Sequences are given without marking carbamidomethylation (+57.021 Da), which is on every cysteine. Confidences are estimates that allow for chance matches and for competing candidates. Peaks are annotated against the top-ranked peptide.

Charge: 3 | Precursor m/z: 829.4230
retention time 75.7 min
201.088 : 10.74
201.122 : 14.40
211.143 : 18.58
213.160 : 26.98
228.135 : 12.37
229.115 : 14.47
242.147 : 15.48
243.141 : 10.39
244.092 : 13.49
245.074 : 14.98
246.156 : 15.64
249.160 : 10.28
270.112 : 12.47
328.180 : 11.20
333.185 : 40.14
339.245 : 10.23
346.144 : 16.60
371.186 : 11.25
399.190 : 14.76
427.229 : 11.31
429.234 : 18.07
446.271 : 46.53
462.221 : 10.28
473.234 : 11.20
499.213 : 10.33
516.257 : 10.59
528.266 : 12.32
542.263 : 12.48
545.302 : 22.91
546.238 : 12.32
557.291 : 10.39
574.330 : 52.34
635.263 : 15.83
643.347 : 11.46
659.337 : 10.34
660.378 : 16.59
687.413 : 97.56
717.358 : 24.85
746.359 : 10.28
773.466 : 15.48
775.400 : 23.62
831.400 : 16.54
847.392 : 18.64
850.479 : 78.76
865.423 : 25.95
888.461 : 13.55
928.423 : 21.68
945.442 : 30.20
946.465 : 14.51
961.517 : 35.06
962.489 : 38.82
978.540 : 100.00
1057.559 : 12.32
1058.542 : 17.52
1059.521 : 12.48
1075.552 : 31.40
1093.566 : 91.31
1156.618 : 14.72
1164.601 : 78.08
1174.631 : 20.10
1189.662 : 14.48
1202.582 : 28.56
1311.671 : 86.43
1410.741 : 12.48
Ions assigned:
945.442 → y9
1202.582 → b11
717.358 → y7
545.302 → y5
928.423 → y9-NH3
1058.542 → y10
831.400 → y8
246.156 → y2
1410.741 → b13-H2O
473.234 → y9^2+
746.359 → b7
ID: AGTTWTQEIVDLLLNNGDAEVAR - 0.90
PTMs: none | Formula: C107H172N30O38 | Monoisotopic mass: 2485.2449 Da | Mass error: +0.9 ppm | Matched intensity: 13% | Bond coverage: 8 of 22 | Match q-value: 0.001 | Residues whose order the peaks leave open: A1-Q7, E8-D11, G17-D18, A19-V21, A22-R23

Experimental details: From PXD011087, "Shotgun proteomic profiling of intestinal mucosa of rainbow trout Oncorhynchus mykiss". The origin of the sample is Oncorhynchus mykiss. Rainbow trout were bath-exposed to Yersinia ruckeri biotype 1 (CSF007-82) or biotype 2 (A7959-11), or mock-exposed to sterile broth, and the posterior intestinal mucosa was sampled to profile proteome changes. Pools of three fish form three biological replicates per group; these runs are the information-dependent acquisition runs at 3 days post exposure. Sample conditions: material: posterior intestinal mucosa; treatment: Yersinia ruckeri biotype 2 (A7959-11) bath exposure; time: 3 days post exposure; extract: FASP tryptic digest. Enzymatic digestion was performed using trypsin. Measured on TripleTOF 5600.